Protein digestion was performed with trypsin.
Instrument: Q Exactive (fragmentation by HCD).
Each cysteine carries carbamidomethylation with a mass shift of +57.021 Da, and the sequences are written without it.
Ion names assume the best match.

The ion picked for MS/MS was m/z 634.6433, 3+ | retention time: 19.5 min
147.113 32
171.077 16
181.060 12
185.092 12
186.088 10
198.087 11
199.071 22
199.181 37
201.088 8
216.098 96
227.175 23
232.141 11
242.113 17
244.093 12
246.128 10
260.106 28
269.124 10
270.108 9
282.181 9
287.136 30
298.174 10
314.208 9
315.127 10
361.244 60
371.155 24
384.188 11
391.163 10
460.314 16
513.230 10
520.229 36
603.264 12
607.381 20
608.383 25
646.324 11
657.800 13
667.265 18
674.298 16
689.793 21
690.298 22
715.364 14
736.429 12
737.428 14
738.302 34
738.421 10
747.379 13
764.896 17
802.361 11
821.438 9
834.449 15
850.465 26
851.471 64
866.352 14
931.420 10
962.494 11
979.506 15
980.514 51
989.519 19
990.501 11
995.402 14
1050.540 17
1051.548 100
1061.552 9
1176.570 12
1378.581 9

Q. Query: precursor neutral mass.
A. Mass (neutral) 1900.908 Da, computed as (m/z − 1.00728) × 3.

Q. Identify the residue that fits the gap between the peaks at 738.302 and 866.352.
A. The match is glutamine (Q): gap 128.050, residue mass 128.059.

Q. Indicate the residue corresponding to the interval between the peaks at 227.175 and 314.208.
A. gap=87.033; residue=serine (S); residue mass=87.032

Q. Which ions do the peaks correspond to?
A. {"199.181": "a2", "227.175": "b2", "232.141": "y2", "314.208": "b3", "520.229": "y4", "603.264": "y5-CH4SO", "657.800": "y12-CH4SO(2+)", "667.265": "y5", "689.793": "y12(2+)", "690.298": "y12(2+) isotope", "738.302": "y6", "802.361": "y7-CH4SO", "866.352": "y7", "995.402": "y8", "1378.581": "y12"}

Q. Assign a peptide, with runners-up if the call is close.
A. ILSPLPTGQEQAM[Oxidation]CQGR [99%]
Likely also present: TNAENEFVTIK, charge 2, m/z 633.32; its peaks: y1 147.113, b2 216.098, b3 287.136, y3 361.244, y4 460.314, y5 607.381, y7 850.465, y8 979.506, y9 1050.540